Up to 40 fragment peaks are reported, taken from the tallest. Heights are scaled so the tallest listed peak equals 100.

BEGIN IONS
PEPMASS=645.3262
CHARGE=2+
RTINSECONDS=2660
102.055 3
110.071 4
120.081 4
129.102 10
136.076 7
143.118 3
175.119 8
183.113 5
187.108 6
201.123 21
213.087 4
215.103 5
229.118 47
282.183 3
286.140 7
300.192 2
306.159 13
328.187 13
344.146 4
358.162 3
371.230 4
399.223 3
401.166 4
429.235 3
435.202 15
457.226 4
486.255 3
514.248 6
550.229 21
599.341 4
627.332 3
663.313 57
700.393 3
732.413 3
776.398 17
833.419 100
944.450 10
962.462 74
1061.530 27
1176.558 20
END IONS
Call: LDVEGILDEMR
How sure: secure, 99%
PTMs: none
Mass error: +3.5 ppm
Bond coverage: 10 of 10
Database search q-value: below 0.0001
Neutral mass: 1288.638 Da
Peak annotations: 175.119 -> y1+; 306.159 -> y2+; 435.202 -> y3+; 550.229 -> y4+; 663.313 -> y5+; 776.398 -> y6+; 833.419 -> y7+; 962.462 -> y8+; 1061.530 -> y9+; 1176.558 -> y10+; 229.118 -> b2+; 328.187 -> b3+; 457.226 -> b4+; 514.248 -> b5+; 627.332 -> b6+; 944.450 -> y8-H2O+; 201.123 -> a2+; 300.192 -> a3+; 429.235 -> a4+; 486.255 -> a5+; 599.341 -> a6+; 187.108 -> internal-DV-CO; 215.103 -> internal-DV; 286.140 -> internal-VEG; 344.146 -> internal-DVE; 358.162 -> internal-LDE; 399.223 -> internal-VEGI; 401.166 -> internal-DVEG; 102.055 -> E immonium

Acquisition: The sample comes from Akkermansia muciniphila ATCC BAA-835. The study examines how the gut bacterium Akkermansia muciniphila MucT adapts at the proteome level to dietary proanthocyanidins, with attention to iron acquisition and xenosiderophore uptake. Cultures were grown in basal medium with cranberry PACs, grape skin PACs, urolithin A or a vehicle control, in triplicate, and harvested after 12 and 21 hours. Sample details: strain: MucT (ATCC BAA-835); material: cells; medium: basal medium; treatment: vehicle control; time: 21 h. Proteins were digested with trypsin. The mass spectrometer used was Orbitrap Exploris 480, with HCD as the fragmentation method.